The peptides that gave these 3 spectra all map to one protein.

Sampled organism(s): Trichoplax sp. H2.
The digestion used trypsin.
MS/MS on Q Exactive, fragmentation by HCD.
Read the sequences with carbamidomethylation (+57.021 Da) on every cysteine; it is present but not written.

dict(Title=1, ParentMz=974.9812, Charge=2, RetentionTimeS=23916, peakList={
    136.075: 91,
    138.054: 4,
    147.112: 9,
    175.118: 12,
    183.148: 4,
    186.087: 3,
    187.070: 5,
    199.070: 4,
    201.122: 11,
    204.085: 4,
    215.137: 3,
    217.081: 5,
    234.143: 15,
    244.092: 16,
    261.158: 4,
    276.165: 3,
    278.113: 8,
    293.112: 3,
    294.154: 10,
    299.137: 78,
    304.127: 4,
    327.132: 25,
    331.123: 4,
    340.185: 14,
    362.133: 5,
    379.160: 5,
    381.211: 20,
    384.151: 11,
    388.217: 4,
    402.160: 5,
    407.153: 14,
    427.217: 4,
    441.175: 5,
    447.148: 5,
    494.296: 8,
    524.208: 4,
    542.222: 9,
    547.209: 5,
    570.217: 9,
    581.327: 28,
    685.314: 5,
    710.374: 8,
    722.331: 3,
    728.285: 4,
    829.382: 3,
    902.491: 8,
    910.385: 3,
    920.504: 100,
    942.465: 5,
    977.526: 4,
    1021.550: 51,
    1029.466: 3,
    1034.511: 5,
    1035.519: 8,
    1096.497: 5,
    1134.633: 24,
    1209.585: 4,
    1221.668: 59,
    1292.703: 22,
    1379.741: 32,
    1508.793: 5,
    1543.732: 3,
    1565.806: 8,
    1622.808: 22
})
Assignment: YYGGESASLTPLESLFSK (prob. 99%)
Matched peaks: Imm-Y = 136.075; y1 = 147.112; internal GE = 187.070; internal ES-H2O = 199.070; internal SL = 201.122; internal LT = 215.137; internal ES = 217.081; y2 = 234.143; internal GGE = 244.092; internal LF = 261.158; internal YGG = 278.113; a2 = 299.137; b2 = 327.132; internal GGES = 331.123; internal PLE = 340.185; y3 = 381.211; b3 = 384.151; internal YGGE = 407.153; internal PLES = 427.217; b4 = 441.175; y4 = 494.296; a5 = 542.222; b5 = 570.217; y5 = 581.327; y6 = 710.374; b7 = 728.285; y8-H2O = 902.491; b9-H2O = 910.385; y8 = 920.504; y9 = 1021.550; y10 = 1134.633; y11 = 1221.668; y12 = 1292.703; y13 = 1379.741; y15 = 1565.806; y16 = 1622.808

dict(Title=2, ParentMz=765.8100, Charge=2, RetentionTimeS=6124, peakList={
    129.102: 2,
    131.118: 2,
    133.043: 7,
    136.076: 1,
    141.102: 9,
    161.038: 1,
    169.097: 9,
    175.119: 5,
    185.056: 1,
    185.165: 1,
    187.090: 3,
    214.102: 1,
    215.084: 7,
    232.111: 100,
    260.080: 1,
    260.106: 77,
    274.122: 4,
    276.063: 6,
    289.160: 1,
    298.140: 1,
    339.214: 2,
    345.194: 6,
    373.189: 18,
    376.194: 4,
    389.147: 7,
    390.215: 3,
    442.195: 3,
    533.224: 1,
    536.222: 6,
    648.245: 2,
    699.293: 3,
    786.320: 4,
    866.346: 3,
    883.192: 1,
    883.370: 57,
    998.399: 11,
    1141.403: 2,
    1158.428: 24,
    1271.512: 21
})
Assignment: CVICDPSYCSNR (prob. 99%)
Matched peaks: a1 = 133.043; Imm-Y = 136.076; y1 = 175.119; a2 = 232.111; b2 = 260.106; internal IC = 274.122; internal CD = 276.063; y2 = 289.160; a3 = 345.194; b3 = 373.189; y3 = 376.194; internal ICD = 389.147; y7^2 = 442.195; b4 = 533.224; y4 = 536.222; b5 = 648.245; y5 = 699.293; y6 = 786.320; y7-NH3 = 866.346; y7 = 883.370; y8 = 998.399; y9-NH3 = 1141.403; y9 = 1158.428; y10 = 1271.512

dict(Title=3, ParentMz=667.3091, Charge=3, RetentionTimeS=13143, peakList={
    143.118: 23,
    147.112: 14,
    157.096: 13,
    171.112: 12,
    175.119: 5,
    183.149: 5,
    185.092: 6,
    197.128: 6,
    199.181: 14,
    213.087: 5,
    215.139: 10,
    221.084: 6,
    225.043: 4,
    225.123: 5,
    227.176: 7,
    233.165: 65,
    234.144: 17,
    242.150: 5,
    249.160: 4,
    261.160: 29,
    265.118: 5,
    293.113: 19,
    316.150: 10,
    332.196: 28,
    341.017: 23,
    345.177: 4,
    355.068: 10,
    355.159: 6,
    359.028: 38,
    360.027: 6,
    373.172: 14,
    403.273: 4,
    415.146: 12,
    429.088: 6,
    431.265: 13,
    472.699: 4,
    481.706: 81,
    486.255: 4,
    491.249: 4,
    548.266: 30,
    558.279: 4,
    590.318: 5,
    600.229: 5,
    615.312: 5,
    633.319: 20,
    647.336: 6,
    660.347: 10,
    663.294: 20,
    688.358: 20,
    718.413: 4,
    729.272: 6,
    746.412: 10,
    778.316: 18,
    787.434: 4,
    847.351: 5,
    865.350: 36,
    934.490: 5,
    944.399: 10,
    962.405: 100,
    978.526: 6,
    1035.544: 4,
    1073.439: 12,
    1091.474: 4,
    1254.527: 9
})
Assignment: FIAVSDIYEPSDDGQESK (prob. 99%)
Matched peaks: internal AV-CO = 143.118; y1 = 147.112; internal PS-CO = 157.096; internal AV = 171.112; internal PS = 185.092; a2 = 233.165; y2 = 234.144; b2 = 261.160; internal YE-CO = 265.118; internal YE = 293.113; internal SDI = 316.150; b3 = 332.196; y3-H2O = 345.177; internal AVSD = 373.172; a4 = 403.273; internal PSDD = 415.146; b4 = 431.265; y9-H2O^2 = 472.699; y9^2 = 481.706; y4 = 491.249; y5 = 548.266; internal PSDDGQ = 600.229; b6-H2O = 615.312; b6 = 633.319; y6 = 663.294; a7 = 718.413; b7 = 746.412; y7 = 778.316; y8 = 865.350; y9-H2O = 944.399; y9 = 962.405; y10-H2O = 1073.439

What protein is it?
Rab GDP dissociation inhibitor (TRIADDRAFT_35792, B3RUT3, Trichoplax adhaerens).

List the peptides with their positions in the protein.
YYGGESASLTPLESLFSK (38-55), CVICDPSYCSNR (278-289), FIAVSDIYEPSDDGQESK (379-396).

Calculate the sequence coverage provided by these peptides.
Covered: 48 of 442 residues = 11%.